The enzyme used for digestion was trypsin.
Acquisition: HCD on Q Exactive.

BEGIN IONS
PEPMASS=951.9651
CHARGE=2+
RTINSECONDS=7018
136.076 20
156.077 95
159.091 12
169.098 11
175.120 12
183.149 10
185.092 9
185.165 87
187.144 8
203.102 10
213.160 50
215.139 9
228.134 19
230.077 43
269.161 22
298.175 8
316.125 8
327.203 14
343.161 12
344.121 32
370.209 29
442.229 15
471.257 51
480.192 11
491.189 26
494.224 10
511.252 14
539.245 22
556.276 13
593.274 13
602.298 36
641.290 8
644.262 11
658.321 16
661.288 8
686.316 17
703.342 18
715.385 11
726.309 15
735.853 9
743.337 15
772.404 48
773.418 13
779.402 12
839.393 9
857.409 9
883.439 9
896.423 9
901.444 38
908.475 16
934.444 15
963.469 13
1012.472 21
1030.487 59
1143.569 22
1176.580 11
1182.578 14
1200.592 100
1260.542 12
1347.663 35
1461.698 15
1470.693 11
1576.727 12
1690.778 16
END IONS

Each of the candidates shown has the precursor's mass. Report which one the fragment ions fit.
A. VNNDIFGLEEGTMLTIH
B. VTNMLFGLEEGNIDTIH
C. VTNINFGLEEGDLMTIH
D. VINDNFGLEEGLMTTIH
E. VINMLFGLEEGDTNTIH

D.

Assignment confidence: 99%
Annotated peaks:
ion	m/z
y1	156.08
internal-TT-H2O	185.09
a2	185.17
internal-TI-CO	187.14
internal-TT	203.10
b2	213.16
internal-TI	215.14
internal-IN	228.13
internal-ND	230.08
y2	269.16
b3	327.20
internal-IND	343.16
internal-NDN	344.12
y3	370.21
b4	442.23
y4	471.26
internal-NDNF	491.19
b5-NH3	539.25
b5	556.28
y5	602.30
b6-NH3	686.32
b6	703.34
y6	715.39
b7-NH3	743.34
y7	772.40
y8-H2O	883.44
y8	901.44
y9-H2O	1012.47
y9	1030.49
y10	1143.57
y11-H2O	1182.58
y11	1200.59
y12	1347.66
y13	1461.70
y14	1576.73
y15	1690.78